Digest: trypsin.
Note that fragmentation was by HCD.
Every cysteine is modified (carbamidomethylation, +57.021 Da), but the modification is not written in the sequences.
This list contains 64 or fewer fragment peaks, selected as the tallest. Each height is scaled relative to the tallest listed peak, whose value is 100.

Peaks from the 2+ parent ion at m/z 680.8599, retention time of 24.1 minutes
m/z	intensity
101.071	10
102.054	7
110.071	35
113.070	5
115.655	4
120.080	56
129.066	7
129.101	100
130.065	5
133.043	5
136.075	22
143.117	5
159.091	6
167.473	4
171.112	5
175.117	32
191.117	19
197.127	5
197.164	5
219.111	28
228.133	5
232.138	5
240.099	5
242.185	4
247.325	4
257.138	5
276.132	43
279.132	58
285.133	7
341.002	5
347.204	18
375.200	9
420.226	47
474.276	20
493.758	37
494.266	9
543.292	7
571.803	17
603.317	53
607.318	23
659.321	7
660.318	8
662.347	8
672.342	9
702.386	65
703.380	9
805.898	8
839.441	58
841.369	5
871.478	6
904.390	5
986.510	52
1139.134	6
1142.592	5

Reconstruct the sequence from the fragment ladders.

Precursor record: m/z 680.8599 | charge 2+ | neutral mass 1359.705 Da.

y ladder from the C-terminus, baseline water + proton = 19.018:
y1 175.117: +156.099 = R
y2 232.138: +57.021 = G
y4 474.276: +242.138 = a gap consistent with E + L/I, or K + N
y5 603.317: +129.041 = E
y6 702.386: +99.069 = V
y7 839.441: +137.055 = H
y8 986.510: +147.069 = F
y? 1142.592: +156.082 = a gap consistent with R, or G + V
What is left from the last y ion to MH+: 218.12 = a gap consistent with A + F

b ions: N-terminus first, starting mass one proton (1.007):
b2 219.111: +218.104 = a gap consistent with A + F
b3 276.132: +57.021 = G
b4 375.200: +99.068 = V
b6 659.321: +284.121 = a gap consistent with F + H

Result: [218.104 Da]GVFHVE[242.138 Da]GR, incomplete where a mass is shown.

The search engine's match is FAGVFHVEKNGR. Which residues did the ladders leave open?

Gap 218.104 -> FA (218.106)
Gap 242.138 -> KN (242.138)
Peptide mass: 1359.705 Da (calculated).

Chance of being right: 99%
Interpreted peaks: 101.07 [internal AG-CO] | 102.05 [immonium E] | 110.07 [immonium H] | 120.08 [immonium F] | 129.07 [internal AG] | 175.12 [y1] | 191.12 [a2] | 219.11 [b2] | 228.13 [internal AGV] | 232.14 [y2] | 257.14 [internal FH-CO] | 276.13 [b3] | 285.13 [internal FH] | 347.20 [a4] | 375.20 [b4] | 420.23 [y7²⁺] | 474.28 [y4] | 493.76 [y8²⁺] | 494.27 [internal HVEK] | 543.29 [y9²⁺] | 571.80 [y10²⁺] | 603.32 [y5] | 607.32 [y11²⁺] | 659.32 [b6] | 672.34 [precursor-NH3²⁺] | 702.39 [y6] | 839.44 [y7] | 986.51 [y8] | 1142.59 [y10]